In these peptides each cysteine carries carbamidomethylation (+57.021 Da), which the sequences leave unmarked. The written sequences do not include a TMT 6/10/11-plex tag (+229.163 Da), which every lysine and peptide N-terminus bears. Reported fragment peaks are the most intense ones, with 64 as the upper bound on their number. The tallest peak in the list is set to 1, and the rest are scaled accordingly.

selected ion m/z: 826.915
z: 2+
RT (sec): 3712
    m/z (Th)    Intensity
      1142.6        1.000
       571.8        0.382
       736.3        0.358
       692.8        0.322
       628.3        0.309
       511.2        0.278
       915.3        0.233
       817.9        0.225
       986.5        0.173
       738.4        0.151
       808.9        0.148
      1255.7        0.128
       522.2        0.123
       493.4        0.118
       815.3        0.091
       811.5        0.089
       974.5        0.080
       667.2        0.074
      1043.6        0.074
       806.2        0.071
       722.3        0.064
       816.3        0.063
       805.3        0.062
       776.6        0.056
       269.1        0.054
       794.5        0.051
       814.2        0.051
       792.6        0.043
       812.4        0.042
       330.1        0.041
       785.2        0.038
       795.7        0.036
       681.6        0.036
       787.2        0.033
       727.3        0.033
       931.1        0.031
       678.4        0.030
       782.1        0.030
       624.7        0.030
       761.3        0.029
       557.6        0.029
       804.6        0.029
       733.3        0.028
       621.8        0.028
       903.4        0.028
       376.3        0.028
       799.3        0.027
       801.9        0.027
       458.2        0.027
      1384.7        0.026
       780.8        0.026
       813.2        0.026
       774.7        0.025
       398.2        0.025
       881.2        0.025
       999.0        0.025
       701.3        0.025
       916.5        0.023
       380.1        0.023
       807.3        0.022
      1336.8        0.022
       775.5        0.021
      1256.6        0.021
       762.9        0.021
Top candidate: SPSAEDVAGVLESY
Conf.: 0.99
Formula: C69[13C]4H114N15[15N]O27
Matched intensity: 43%
Bonds covered: 7 of 13
Taxon: Mus musculus
Specificity: one end was not made by the enzyme
Residues the ladder does not order: S1-E5, D6-V7, S13-Y14
Peak assignments: b10 1142.6, y4 511.2, b7 915.3, parent-H2O^2 817.9, b8 986.5, y7 738.4, b11 1255.7, y6 667.2, b9 1043.6, y2 269.1, b12 1384.7, y3 398.2, b5 701.3, b7 M+1 916.5, y3-H2O 380.1, b11 M+1 1256.6

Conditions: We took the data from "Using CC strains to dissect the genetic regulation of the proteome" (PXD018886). The sample is from Mus musculus. Sample conditions: material: liver; strain: Collaborative Cross inbred strains (mixed); mixed: 10 Collaborative Cross mice of both sexes plus pooled reference channel. Proteolysis: trypsin. Data were collected with CID fragmentation on Orbitrap Fusion Lumos. Low-resolution MS/MS; allow 0.5 m/z on fragment masses.